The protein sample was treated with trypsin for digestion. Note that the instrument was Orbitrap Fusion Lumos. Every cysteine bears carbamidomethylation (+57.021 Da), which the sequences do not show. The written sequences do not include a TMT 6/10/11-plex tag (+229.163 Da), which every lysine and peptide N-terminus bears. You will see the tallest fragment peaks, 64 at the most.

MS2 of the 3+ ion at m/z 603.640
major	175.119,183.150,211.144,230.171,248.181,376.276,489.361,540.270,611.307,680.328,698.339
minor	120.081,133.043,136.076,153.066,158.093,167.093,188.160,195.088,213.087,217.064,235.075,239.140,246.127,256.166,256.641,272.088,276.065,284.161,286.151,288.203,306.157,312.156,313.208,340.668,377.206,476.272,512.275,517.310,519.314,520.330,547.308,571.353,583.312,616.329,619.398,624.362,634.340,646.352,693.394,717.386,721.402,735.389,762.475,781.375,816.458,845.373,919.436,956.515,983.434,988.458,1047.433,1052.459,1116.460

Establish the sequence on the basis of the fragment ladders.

Precursor (3+) at m/z 603.640: neutral mass 1807.898 Da.

y ladder (C-terminus first), start = water + proton (19.018):
y1 376.276: +357.258 = K(+229.16)
y2 489.361: +113.085 = L/I
y4 762.475: +273.114 = a gap that may be C(+57.02) + L/I, or S + W (this step gives no order)
From the end of the y ladder to the whole peptide (MH+): 1046.43 = an unresolved gap

b series read N-terminus first; origin at a proton (1.007):
b1 377.206: +376.199 = M(+15.99) with the terminal +229.16
b2 540.270: +163.064 = Y
b3 611.307: +71.037 = A
b4 698.339: +87.032 = S
b5 845.373: +147.034 = M(+15.99)
b7 1047.433: +202.060 = a gap that may be A + M, or D + S (this step gives no order)

Together the steps give M[+15.9949]YASM[+15.9949](202.060 Da)(273.114 Da)LK, with each open stretch written as its mass. L = Leu or Ile.

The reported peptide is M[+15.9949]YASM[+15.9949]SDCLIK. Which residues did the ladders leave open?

202.060: SD, 202.059 by calculation
273.114: C[+57.0215]L, 273.115 by calculation
The whole peptide comes to 1807.892 Da, against 1807.898 measured.

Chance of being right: 0.99
Fragment ions: 133.043 is C(cam) immonium | 136.076 is Y immonium | 217.064 is int SM[+15.9949]-H2O | 230.171 is intact tag | 235.075 is int SM[+15.9949] | 276.065 is int DC | 376.276 is y1 | 377.206 is b1 | 476.272 is b2-CH4SO | 489.361 is y2 | 512.275 is a2 | 540.270 is b2 | 547.308 is b3-CH4SO | 583.312 is a3 | 611.307 is b3 | 634.340 is b4-CH4SO | 680.328 is b4-H2O | 698.339 is b4 | 762.475 is y4 | 781.375 is b5-CH4SO | 845.373 is b5 | 983.434 is b7-CH4SO | 1047.433 is b7